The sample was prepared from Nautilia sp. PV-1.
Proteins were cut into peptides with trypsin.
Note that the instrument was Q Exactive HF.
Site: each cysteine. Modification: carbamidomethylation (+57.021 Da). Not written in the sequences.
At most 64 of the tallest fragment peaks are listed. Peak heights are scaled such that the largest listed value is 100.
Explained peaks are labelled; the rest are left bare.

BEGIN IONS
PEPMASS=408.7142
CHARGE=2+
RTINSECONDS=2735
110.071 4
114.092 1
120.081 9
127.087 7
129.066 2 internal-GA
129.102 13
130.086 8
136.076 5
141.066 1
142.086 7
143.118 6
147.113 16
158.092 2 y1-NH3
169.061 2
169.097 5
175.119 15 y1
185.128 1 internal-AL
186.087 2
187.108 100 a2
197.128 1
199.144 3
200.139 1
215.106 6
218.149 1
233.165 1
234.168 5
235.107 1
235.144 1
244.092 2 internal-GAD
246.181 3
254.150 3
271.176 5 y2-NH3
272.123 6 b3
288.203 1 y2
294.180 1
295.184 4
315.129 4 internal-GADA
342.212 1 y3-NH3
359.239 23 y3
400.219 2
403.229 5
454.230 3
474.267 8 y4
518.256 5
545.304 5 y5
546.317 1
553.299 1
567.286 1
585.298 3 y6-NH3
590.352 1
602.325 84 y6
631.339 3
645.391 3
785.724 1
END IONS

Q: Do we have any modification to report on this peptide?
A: None.

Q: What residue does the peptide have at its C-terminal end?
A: The residue is arginine (R).

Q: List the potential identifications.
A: DVGADALR
Posterior probability: 99%

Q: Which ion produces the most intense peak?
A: m/z 187.108, ion a2, the first 2 residues (DV), charge 1+, minus CO.